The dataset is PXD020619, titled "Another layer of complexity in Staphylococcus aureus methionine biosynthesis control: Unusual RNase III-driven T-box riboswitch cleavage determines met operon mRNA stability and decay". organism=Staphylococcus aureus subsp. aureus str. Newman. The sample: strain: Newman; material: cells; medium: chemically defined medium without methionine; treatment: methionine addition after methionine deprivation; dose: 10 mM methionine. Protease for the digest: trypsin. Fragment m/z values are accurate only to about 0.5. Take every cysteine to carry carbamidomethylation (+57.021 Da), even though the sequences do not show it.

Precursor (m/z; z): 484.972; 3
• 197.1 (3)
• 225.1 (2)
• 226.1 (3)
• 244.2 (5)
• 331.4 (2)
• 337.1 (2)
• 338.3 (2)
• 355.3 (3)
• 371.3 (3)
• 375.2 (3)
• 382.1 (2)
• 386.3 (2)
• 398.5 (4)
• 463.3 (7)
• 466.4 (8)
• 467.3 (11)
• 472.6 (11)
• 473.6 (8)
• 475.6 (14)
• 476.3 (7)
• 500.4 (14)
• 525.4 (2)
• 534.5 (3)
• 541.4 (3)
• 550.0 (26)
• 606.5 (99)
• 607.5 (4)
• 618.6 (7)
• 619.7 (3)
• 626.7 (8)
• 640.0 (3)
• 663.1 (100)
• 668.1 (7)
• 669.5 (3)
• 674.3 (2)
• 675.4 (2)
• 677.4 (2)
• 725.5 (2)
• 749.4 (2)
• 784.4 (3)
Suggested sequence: KLLVANRGEIAIR (secure, 99%)
Cleavages seen: 7 of 12
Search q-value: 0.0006
Source protein: Pyruvate carboxylase (pycA, A0A0H3JRU9)
Position in protein: 6-18
Neutral mass: 1451.894 Da
Order not shown by the fragments: N6-E9, I10-I12
Fragment annotation:
- y4, 472.6
- y9^2, 500.4
- y10^2, 550.0
- y11^2, 606.5
- y12^2, 663.1
- b3, 355.3
- b5, 525.4
- b12^2, 640.0
- b2-NH3, 225.1